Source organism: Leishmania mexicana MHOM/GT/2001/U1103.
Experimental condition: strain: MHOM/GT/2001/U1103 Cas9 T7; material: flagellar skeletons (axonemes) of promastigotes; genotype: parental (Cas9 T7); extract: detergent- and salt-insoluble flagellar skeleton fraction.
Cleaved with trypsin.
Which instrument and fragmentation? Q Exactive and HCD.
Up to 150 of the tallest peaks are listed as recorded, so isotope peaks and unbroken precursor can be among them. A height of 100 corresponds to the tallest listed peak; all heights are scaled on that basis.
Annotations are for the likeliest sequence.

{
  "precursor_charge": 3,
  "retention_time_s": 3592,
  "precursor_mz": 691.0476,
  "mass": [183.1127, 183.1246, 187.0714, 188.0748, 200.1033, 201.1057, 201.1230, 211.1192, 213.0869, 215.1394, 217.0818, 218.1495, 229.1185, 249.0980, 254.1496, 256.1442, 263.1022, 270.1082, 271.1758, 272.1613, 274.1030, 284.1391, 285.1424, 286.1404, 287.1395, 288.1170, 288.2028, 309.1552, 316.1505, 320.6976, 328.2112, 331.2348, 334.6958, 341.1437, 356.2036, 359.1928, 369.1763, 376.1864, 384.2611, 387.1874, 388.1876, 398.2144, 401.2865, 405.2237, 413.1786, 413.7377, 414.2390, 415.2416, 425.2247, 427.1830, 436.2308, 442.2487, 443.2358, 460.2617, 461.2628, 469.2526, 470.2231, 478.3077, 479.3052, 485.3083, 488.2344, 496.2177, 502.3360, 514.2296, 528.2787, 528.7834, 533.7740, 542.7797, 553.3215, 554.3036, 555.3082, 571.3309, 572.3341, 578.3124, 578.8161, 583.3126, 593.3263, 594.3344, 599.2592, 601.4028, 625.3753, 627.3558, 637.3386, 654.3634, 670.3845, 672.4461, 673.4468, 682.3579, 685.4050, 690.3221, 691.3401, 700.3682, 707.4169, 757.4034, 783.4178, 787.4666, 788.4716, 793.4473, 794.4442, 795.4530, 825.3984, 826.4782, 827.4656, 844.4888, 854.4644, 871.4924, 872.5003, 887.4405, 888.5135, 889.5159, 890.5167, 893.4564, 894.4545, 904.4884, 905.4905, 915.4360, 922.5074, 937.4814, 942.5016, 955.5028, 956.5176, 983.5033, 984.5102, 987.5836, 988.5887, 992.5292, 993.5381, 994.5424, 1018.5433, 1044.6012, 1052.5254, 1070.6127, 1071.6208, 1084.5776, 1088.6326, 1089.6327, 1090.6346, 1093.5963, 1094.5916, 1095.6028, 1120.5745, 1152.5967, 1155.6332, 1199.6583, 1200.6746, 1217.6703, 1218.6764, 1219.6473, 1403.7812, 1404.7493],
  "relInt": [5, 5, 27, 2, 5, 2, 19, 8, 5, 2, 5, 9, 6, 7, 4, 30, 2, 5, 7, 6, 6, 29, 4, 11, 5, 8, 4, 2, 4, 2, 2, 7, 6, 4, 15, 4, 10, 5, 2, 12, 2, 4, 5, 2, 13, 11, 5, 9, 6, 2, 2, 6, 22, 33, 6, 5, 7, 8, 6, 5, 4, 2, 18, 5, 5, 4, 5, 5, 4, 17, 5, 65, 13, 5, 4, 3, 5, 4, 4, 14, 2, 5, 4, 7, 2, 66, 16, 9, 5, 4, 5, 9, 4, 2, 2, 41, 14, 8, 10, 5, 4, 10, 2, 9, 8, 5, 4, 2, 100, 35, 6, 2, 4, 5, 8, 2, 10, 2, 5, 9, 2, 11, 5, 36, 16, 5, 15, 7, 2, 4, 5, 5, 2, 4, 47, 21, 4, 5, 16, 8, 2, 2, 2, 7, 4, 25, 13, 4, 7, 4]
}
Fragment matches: 183.1127 [int(TV-18)]; 187.0714 [int(DA)]; 188.0748 [int(DA) iso1]; 200.1033 [int(AQ)]; 201.1230 [int(TV)]; 211.1192 [b2-17]; 215.1394 [int(TL)]; 217.0818 [int(TD)]; 254.1496 [int(AVT-18)]; 256.1442 [int(PW-28)]; 270.1082 [int(TDA-18)]; 271.1758 [y2-17]; 272.1613 [int(AVT)]; 284.1391 [int(PW)]; 285.1424 [int(PW) iso1]; 286.1404 [int(DAV)]; 288.1170 [int(TDA)]; 288.2028 [y2]; 316.1505 [int(VTD)]; 328.2112 [a3]; 334.6958 [b6^2]; 356.2036 [b3]; 384.2611 [y3-17]; 387.1874 [int(VTDA)]; 388.1876 [int(VTDA) iso1]; 401.2865 [y3]; 413.1786 [int(PWE)]; 415.2416 [a4]; 425.2247 [b4-18]; 443.2358 [b4]; 485.3083 [y4-17]; 502.3360 [y4]; 514.2296 [int(PWET)]; 533.7740 [b9-18^2]; 542.7797 [b9^2]; 553.3215 [b5-18]; 554.3036 [b5-17]; 555.3082 [b5-17 iso1]; 571.3309 [b5]; 572.3341 [b5 iso1]; 583.3126 [b10-18^2]; 601.4028 [y5]; 672.4461 [y6]; 673.4468 [y6 iso1]; 787.4666 [y7]; 788.4716 [y7 iso1]; 854.4644 [b7]; 871.4924 [y8-17]; 872.5003 [y8-17 iso1]; 888.5135 [y8]; 889.5159 [y8 iso1]; 890.5167 [y8 iso2]; 922.5074 [y16^2]; 983.5033 [b8]; 984.5102 [b8 iso1]; 987.5836 [y9]; 988.5887 [y9 iso1]; 1070.6127 [y10-18]; 1071.6208 [y10-18 iso1]; 1088.6326 [y10]; 1089.6327 [y10 iso1]; 1090.6346 [y10 iso2]; 1199.6583 [y11-18]; 1217.6703 [y11]; 1218.6764 [y11 iso1]
Rank 1: RAQSKPWETVTDAVTLLR
Confidence: firm
Modifications: none | Calculated monoisotopic mass: 2070.1222 Da | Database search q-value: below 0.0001 | Protein match: Dynein heavy chain, cytoplasmic (LMXM_25_0980, E9AXH6) | Protein's organism: Leishmania mexicana | Order not fixed by the main ion series: R1-A2, L17-R18